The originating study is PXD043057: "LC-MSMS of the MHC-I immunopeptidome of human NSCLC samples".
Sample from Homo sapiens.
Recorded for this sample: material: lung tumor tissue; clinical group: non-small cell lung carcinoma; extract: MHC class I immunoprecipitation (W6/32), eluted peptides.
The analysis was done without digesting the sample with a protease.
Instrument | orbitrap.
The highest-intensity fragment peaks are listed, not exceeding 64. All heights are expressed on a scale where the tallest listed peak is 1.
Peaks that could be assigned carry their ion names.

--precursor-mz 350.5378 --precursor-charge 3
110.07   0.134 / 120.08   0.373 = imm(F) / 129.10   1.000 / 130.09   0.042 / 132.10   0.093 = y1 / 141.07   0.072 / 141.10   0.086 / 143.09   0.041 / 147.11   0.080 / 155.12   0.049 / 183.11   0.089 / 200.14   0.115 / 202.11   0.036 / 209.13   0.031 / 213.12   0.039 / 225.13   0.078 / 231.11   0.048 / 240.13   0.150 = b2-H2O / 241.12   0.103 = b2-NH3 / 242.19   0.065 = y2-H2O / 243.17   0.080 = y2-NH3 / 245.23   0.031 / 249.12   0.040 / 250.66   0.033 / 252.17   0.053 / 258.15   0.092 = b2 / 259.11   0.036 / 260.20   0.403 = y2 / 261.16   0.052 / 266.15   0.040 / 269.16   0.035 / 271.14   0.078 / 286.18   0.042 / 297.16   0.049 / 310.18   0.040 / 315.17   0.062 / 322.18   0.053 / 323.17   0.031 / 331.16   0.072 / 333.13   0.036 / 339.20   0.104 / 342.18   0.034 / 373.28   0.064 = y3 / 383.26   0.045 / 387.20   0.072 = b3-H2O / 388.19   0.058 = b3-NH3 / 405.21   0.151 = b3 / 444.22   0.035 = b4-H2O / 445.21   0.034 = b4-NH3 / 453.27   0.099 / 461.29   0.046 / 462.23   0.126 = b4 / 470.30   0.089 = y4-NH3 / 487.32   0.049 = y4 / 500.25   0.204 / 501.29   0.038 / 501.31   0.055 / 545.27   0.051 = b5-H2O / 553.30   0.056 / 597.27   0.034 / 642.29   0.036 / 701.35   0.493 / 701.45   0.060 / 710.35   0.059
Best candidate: KEFGTNIKL
Confidence: secure
Other contenders: none
Modified residues: none
Calculated mass: 1048.5917 Da
Matched intensity: 34%
Cleavages seen: 7 of 8
Measured neutral mass: 1048.592 Da
Order taken from the database: K1-E2